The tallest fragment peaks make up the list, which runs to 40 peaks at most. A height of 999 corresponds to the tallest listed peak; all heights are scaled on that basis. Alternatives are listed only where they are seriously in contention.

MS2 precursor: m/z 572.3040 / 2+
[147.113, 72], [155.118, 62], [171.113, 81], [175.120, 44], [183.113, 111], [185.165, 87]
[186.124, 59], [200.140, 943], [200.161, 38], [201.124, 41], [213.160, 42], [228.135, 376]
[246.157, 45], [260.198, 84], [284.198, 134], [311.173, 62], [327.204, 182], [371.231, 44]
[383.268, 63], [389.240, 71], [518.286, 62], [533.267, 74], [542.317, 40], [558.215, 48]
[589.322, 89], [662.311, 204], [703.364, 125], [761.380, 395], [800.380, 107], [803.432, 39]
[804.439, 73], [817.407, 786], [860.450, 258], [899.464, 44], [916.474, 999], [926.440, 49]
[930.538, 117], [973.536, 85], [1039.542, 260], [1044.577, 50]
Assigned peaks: 147.11 [y1+], 185.17 [internal LV-CO], 200.14 [a2+], 213.16 [internal LV], 228.14 [b2+], 260.20 [y2+], 327.20 [b3+], 371.23 [y3-H2O+], 389.24 [y3+], 518.29 [y4+], 589.32 [y5+], 703.36 [y6+], 800.38 [y7-NH3+], 817.41 [y7+], 916.47 [y8+]
Candidate: NLVNNAEELK (prob. 99%)
PTMs: none
Chemical formula: C48H82N14O18
Precursor error: +0.3 ppm
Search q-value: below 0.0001
Order not fixed by the main ion series: N1-L2

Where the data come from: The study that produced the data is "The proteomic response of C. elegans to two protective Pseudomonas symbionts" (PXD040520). Derived from Caenorhabditis elegans. Experimental condition: material: whole body; genotype: wild type; treatment: Escherichia coli OP50 (control); time: 12 h post L4 (young adult); medium: peptone-free medium plates. The protease used was trypsin. Acquisition details: instrument Orbitrap Fusion Lumos, fragmentation HCD.